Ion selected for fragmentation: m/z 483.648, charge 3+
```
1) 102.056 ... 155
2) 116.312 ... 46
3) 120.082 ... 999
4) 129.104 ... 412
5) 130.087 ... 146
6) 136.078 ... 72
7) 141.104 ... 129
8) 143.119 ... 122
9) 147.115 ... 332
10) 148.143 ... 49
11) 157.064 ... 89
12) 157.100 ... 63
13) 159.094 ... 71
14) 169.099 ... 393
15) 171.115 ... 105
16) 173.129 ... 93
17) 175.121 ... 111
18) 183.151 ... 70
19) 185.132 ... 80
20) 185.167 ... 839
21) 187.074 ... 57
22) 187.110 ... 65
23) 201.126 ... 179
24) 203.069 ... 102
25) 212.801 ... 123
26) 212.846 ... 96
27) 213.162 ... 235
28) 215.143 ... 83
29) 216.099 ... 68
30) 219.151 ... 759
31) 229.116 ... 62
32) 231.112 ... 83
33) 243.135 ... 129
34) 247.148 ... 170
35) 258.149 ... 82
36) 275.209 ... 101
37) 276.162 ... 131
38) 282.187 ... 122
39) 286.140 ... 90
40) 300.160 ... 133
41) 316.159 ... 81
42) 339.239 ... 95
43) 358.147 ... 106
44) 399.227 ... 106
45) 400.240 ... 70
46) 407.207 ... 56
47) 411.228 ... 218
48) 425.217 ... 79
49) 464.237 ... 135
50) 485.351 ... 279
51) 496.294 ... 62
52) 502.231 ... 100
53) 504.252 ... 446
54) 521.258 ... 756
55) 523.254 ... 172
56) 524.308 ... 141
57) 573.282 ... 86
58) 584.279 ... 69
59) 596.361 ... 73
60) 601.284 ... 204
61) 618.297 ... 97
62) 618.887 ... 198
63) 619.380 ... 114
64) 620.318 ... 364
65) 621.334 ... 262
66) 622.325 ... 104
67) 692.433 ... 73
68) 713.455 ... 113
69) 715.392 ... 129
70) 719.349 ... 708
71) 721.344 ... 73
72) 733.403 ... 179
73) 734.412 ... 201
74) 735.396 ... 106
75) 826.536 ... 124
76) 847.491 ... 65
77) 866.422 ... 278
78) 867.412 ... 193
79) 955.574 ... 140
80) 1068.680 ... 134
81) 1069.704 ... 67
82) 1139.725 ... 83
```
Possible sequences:
1. VIPALELVEPIKK: 99%
Formula: C69H121N15O18
Calculated monoisotopic mass: 1447.9014 Da
Explained intensity: 23%
Backbone bonds with an ion: 9 of 12
Source protein: Prosaposin (PSAP, P07602)
Protein positions: 292-304
Protein's organism: Homo sapiens
Precursor neutral mass: 1447.922 Da
Specificity: one end was not made by the enzyme
Matched peaks:
immonium E: 102.056
y_1-H2O: 129.104
y_1-NH3: 130.087
y_1: 147.115
a_2: 185.167
b_2: 213.162
y_2: 275.209
y_4: 485.351
y_11(2+): 618.887
y_6: 713.455
y_7: 826.536
y_8: 955.574
y_9: 1068.680
y_10: 1139.725

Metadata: This sample is of Homo sapiens origin. Protein digestion was performed with trypsin. Precursors were fragmented using HCD; instrument: Q Exactive.